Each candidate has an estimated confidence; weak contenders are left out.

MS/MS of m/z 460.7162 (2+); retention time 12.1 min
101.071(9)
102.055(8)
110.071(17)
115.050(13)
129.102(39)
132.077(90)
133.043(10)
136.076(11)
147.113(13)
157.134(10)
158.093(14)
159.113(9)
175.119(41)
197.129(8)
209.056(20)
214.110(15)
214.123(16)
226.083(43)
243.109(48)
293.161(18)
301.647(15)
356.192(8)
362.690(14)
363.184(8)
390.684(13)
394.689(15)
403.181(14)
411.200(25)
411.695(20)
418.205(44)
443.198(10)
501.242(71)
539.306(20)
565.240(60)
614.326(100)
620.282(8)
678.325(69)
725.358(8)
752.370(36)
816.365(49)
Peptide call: NQLM[Oxidation]NER - confident
Molecular formula: C35H61N13O14S | Calculated monoisotopic mass: 919.4182 Da | Mass error: -0.3 ppm | Bonds covered: 4 of 6 | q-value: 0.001 | Neutral mass: 919.418 Da
Marked peaks:
m/z 101.071: imm Q
m/z 102.055: imm E
m/z 158.093: y1-NH3
m/z 175.119: y1
m/z 226.083: b2-NH3
m/z 243.109: b2
m/z 356.192: b3
m/z 394.689: y6-H2O 2+
m/z 418.205: y3
m/z 501.242: y4-CH4SO
m/z 565.240: y4
m/z 614.326: y5-CH4SO
m/z 678.325: y5

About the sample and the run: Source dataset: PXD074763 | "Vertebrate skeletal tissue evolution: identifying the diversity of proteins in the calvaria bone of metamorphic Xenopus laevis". Sampled organism(s): Xenopus laevis. Sample details: material: calvaria bone (frontoparietal); time: stage NF60 (metamorphic tadpole). The protein sample was treated with trypsin for digestion. Tandem mass spectra were obtained on Q Exactive HF-X by means of HCD fragmentation.